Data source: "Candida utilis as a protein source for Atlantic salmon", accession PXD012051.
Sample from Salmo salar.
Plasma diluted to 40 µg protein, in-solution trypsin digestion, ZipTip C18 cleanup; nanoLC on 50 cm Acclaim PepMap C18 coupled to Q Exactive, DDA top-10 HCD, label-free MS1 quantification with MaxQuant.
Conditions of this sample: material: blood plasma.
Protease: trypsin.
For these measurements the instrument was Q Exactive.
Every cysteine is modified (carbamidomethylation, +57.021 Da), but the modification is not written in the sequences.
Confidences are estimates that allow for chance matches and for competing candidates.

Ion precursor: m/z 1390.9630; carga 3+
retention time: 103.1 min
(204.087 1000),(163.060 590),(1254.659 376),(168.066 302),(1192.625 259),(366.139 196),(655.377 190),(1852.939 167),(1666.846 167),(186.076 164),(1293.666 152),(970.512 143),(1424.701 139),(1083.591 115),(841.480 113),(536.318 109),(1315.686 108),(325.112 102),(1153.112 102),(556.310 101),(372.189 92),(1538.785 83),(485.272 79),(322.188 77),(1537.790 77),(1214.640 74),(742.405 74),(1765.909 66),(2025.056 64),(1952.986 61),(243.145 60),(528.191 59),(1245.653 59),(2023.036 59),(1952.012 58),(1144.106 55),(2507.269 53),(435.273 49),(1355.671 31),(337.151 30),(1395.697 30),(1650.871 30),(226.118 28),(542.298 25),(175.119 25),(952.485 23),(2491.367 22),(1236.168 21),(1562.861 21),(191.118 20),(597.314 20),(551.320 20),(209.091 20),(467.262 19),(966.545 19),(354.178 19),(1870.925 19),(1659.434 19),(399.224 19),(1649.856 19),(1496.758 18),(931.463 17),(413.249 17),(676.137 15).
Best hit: NKEIAVSVEIMTPEN[+1864.6342]ITIFR via the M+2 peak
Estimated confidence: very likely
Chemical formula: C172H286N28O87S; Monoisotopic mass: 4167.8537 Da; Backbone bonds with an ion: 15 of 19
Matched peaks: 204.087 [HexNAc oxonium]; 168.066 [HexNAc-2H2O oxonium]; 366.139 [HexHexNAc oxonium]; 655.377 [b_6]; 1852.939 [b_17-NH3]; 186.076 [HexNAc-H2O oxonium]; 970.512 [b_9]; 1083.591 [b_10]; 841.480 [b_8]; 536.318 [y_4]; 1315.686 [b_12]; 556.310 [b_5]; 372.189 [b_3]; 485.272 [b_4]; 322.188 [y_2]; 1214.640 [b_11]; 742.405 [b_7]; 243.145 [b_2]; 528.191 [Hex2HexNAc oxonium]; 2507.269 [Y1]; 435.273 [y_3]; 1355.671 [Y2^2+]; 1395.697 [b_13-NH3]; 1650.871 [y_14 isotope]; 226.118 [b_2-NH3]; 542.298 [b_10^2+]; 175.119 [y_1]; 467.262 [b_4-H2O]; 354.178 [b_3-H2O]; 1649.856 [y_14]